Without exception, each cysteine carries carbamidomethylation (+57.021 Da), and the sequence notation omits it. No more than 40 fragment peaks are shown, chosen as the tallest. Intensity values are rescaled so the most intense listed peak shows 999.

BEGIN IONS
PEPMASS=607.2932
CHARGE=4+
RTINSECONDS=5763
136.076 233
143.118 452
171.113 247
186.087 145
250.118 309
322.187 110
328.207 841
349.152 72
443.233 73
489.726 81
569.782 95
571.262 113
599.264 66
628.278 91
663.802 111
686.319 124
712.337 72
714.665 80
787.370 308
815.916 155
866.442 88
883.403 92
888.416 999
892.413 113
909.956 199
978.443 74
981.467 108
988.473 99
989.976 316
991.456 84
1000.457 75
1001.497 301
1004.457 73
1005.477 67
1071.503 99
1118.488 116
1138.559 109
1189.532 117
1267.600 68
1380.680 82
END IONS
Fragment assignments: 328.207: y_2+ +FR[+6.0201], 443.233: y_3+ +D, 686.319: y_5+ +NE, 787.370: y_6+ +T, 888.416: y_7+ +T, 1001.497: y_8+ +I, 1138.559: y_9+ +H, 569.782: y_9++, 1267.600: y_10+ +E, 1380.680: y_11+ +L, 815.916: y_13++ +HL, 866.442: y_14++ +T, 909.956: y_15++ +S, 989.976: y_16++ +C, 1071.503: y_17++ +Y, 714.665: y_17+++, 171.113: b_2+ +VA, 981.467: y_16-NH3++, 143.118: a_2+, 186.087: int. AN, 349.152: int. ANY, 136.076: imm. Y
Top candidate: VANYCSTHLLEHITTNEDFR[+6.0201]
ID confidence: 0.99
PTMs: a heavy SILAC label on R20 | Chemical formula: C98[13C]6H158N30O35S | Calculated monoisotopic mass: 2425.1428 Da | Precursor error: +0.4 ppm | Matched intensity: 74% | Bond coverage: 15 of 19 | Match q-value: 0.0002 | Protein: Protein phosphatase 1B (PPM1B, O75688) | Organism: Homo sapiens | Order not shown by the fragments: V1-A2, H8-L9, N16-E17, F19-R20

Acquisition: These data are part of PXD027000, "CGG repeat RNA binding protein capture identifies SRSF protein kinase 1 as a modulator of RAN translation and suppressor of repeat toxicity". The sample was obtained from Homo sapiens. The sample: strain: HEK293T; material: cells; extract: FLAG pull-down of PP7-tagged RNA. For digestion, trypsin was used. Note that the data were acquired on Orbitrap Fusion with HCD fragmentation.